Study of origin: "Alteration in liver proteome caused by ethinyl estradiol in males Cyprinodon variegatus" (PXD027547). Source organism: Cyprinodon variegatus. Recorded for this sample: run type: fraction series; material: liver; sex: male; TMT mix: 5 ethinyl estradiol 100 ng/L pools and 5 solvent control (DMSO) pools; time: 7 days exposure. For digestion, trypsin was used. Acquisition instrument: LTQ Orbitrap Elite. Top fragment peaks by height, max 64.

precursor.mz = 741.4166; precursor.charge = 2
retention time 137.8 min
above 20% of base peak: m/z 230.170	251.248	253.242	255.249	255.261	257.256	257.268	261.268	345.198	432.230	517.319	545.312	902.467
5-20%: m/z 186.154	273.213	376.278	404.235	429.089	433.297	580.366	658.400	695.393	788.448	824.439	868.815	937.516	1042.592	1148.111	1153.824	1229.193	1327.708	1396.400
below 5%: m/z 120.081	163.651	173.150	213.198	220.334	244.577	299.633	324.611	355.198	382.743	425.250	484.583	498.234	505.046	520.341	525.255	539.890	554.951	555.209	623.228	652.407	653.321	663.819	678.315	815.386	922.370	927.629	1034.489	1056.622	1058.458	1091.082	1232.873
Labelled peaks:
376.278: y1
433.297: y2
580.366: y3
695.393: y4
824.439: y5
937.516: y6
345.198: b1
432.230: b2
545.312: b3
658.400: b4
902.467: b6
404.235: a2
517.319: a3
120.081: immonium F
230.170: cleaved tag
Rank 1: [TMT6plex]-DSILEDFGK[TMT6plex]
Match confidence: secure
Molecular formula: C61[13C]8H110N12[15N]2O21; Theoretical neutral mass: 1480.8179 Da; Matched intensity: 32%; Backbone bonds with an ion: 8 of 8; Source protein: Heterogeneous nuclear ribonucleoprotein R (A0A3Q2D9Q3); Protein positions: 260-268; Protein's organism: Cyprinodon variegatus; Residues whose order the peaks leave open: none